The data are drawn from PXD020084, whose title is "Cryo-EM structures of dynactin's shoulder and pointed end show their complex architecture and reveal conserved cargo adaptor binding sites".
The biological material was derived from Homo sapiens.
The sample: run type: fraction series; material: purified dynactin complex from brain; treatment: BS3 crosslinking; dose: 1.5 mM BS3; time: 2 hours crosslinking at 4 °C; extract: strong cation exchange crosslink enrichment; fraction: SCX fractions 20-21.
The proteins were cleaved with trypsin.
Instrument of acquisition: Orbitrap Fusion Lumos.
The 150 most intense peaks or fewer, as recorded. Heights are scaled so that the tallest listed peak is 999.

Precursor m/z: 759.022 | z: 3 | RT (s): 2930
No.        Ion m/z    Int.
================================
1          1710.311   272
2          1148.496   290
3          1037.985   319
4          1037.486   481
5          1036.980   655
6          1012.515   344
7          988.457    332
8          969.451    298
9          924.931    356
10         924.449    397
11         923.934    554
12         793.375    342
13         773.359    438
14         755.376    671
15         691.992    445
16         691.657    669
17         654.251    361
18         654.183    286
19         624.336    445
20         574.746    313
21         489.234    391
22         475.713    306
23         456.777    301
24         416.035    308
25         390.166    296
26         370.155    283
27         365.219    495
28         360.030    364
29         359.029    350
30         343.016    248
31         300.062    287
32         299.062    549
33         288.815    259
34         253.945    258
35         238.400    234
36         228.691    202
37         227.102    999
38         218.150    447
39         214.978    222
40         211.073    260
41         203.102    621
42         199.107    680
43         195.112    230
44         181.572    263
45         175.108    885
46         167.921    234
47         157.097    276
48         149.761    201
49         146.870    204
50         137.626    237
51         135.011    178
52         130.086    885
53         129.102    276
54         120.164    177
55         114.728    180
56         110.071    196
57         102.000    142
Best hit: TTPEYVFHC[Carbamidomethyl]QSAVMSATFAK (90%)
Modifications: carbamidomethylation on C9
Calculated mass: 2274.0449 Da
Intensity explained: 46%
Backbone bonds with an ion: 8 of 19
Protein: Cytoplasmic dynein 1 intermediate chain 2 (DYNC1I2, Q13409)
Location: 323-342
Residues the ladder does not order: Y5-Q10, S11-V13, S15-T17, A19-K20
Matched peaks: 110.071 H immonium, 129.102 y(1)-H2O, 130.086 y(1)-NH3, 175.108 a(2), 203.102 b(2), 218.150 y(2), 365.219 y(3), 390.166 internal PEY, 489.234 internal PEYV, 624.336 y(6), 691.657 y(18)+++, 691.992 y(18)+++ isotope, 755.376 y(7), 773.359 internal PEYVFH, 923.934 y(16)++, 988.457 y(17)++, 1012.515 y(10), 1036.980 y(18)++, 1037.486 y(18)++ isotope, 1037.985 y(18)++ 2nd isotope